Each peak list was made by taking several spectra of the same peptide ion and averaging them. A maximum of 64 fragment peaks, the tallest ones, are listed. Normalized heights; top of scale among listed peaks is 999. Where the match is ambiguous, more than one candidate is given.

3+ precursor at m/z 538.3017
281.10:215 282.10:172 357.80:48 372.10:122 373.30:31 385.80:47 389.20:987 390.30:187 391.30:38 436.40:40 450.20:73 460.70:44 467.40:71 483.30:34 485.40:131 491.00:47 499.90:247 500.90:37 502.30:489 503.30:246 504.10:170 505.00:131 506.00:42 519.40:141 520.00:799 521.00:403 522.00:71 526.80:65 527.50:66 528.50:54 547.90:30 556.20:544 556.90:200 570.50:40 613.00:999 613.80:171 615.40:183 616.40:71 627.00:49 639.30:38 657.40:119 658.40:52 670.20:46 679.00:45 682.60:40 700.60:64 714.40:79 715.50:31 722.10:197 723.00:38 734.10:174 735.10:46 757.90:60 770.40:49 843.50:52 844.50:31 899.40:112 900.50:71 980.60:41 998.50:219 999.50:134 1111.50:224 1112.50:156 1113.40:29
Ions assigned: {"357.80": "y6++", "372.10": "y3-NH3+", "373.30": "y3-NH3+ isotope", "385.80": "b8++", "389.20": "y3+", "390.30": "y3+ isotope", "450.20": "b9++", "499.90": "b10++", "502.30": "y4+", "519.40": "y9-H2O++", "556.20": "b11++", "613.00": "b12++", "615.40": "y5+", "616.40": "y5+ isotope", "639.30": "b7-H2O+", "657.40": "b7+", "658.40": "b7+ isotope", "714.40": "y6+", "715.50": "y6+ isotope", "722.10": "y13++", "734.10": "b14++", "770.40": "b8+", "843.50": "y7+", "844.50": "y7+ isotope", "899.40": "b9+", "900.50": "b9+ isotope", "998.50": "b10+", "999.50": "b10+ isotope", "1111.50": "b11+", "1112.50": "b11+ isotope"}
Call: VADGSQVLEVLLNQK (confidence 99%)
Modified residues: none
Chemical formula: C70H121N19O24
Bonds covered: 8 of 14
Order not fixed by the main ion series: V1-A2, D3-V7, N13-Q14

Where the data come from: The sample is from Rattus norvegicus. Fragmentation by CID. Fragments were measured at unit resolution, so match them within 0.5 m/z.